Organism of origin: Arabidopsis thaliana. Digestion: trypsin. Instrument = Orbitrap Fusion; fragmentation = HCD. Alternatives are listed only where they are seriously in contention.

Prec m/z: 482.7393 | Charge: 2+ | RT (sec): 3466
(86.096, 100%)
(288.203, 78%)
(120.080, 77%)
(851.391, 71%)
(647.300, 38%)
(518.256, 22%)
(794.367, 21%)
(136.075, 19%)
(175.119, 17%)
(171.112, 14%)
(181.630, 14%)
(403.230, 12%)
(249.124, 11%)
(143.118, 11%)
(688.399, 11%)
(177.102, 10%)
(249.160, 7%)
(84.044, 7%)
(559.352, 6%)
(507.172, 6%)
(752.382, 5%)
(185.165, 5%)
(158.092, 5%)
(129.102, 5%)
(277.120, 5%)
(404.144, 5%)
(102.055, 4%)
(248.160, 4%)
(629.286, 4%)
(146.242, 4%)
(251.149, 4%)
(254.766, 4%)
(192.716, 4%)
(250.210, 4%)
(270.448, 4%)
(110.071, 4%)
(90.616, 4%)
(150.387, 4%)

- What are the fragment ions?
  84.044 Imm-E-H2O
86.096 Imm-L/I
102.055 Imm-E
120.080 Imm-F
143.118 a2+
158.092 y1-NH3+
171.112 b2+
175.119 y1+
249.124 FE-CO internal
277.120 FE internal
288.203 y2+
403.230 y3+
507.172 FEDD internal
518.256 y4+
629.286 y5-H2O+
647.300 y5+
794.367 y6+
851.391 y7+

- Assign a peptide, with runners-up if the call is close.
  LGFEDDIR (confidence 0.99)

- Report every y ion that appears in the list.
  y1, y2, y3, y4, y5, y6 and y7.

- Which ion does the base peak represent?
  The m/z 86.096 peak is Imm-L/I, meaning the immonium ion of leucine or isoleucine.

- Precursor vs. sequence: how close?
  theoretical_mz=482.7404; error=-2.2 ppm.

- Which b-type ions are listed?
  b2.